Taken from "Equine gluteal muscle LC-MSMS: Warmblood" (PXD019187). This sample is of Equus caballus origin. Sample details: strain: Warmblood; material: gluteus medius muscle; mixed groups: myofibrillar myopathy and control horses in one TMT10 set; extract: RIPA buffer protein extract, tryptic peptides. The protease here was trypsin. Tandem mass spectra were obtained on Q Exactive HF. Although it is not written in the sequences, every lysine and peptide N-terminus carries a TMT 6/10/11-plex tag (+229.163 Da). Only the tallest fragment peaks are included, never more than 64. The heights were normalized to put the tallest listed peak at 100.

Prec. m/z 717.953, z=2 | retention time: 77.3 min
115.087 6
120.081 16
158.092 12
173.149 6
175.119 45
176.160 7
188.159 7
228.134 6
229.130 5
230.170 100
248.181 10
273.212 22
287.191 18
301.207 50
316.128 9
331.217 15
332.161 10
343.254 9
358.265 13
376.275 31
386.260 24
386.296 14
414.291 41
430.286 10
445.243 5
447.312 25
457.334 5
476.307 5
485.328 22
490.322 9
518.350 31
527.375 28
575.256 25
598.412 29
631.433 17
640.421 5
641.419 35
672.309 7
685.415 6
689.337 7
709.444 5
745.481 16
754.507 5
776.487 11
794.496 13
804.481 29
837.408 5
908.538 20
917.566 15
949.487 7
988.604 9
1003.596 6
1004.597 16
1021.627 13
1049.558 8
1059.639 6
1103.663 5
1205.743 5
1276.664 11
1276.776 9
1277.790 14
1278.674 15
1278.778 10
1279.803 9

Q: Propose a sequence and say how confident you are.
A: AILNYIAAK - near certain

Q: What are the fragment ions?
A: 376.275 (y1); 447.312 (y2); 518.350 (y3); 631.433 (y4); 794.496 (y5); 908.538 (y6); 1021.627 (y7); 301.207 (b1); 414.291 (b2); 527.375 (b3); 641.419 (b4); 804.481 (b5); 917.566 (b6); 988.604 (b7); 1059.639 (b8); 358.265 (y1-H2O); 430.286 (y2-NH3); 1004.597 (y7-NH3); 273.212 (a1); 386.296 (a2); 776.487 (a5); 709.444 (precursor-NH3^2); 228.134 (int. LN); 230.170 (intact tag)

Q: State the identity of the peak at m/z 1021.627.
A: mz=1021.627; ion=y7; description=the last 7 residues (LNYIAAK), charge 1+

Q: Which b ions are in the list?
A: b1, b2, b3, b4, b5, b6, b7 and b8.

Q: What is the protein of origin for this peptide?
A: Glutathione S-transferase (A0A9L0SD08), residues 70 to 78 (other genes whose proteins hold it: 5).